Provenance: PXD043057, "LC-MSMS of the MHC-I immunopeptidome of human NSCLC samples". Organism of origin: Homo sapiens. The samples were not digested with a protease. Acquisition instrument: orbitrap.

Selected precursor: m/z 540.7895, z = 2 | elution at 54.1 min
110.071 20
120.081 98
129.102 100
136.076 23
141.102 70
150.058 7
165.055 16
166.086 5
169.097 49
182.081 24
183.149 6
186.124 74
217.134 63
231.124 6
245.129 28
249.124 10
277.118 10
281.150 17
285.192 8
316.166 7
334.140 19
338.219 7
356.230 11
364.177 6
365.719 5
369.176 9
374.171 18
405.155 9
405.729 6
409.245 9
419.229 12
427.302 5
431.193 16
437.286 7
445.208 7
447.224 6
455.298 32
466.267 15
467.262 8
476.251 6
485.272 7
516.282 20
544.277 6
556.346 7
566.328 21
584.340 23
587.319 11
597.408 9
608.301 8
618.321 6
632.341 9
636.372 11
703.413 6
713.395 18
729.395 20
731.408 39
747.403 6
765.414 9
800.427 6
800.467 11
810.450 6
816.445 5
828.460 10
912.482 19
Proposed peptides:
- APFEGLGKVY (confidence 0.99)
Modifications: none
Error: -0.6 ppm
Intensity explained: 40%
Bond coverage: 7 of 9
Protein match: Integrin alpha-3 (ITGA3, P26006)
Position in protein: 391-400
Organism: Homo sapiens
What each peak is:
y1: 182.081
y2: 281.150
y3: 409.245
y4: 466.267
y6: 636.372
y7: 765.414
y8: 912.482
b2: 169.097
b3: 316.166
b4: 445.208
b8: 800.427
y7-H2O: 747.403
a2: 141.102
internal GKV: 285.192
internal FEG: 334.140
internal GLGK: 356.230
internal PFE: 374.171
internal PFEG: 431.193
internal FEGL: 447.224
internal PFEGL: 544.277
imm(F): 120.081
imm(Y): 136.076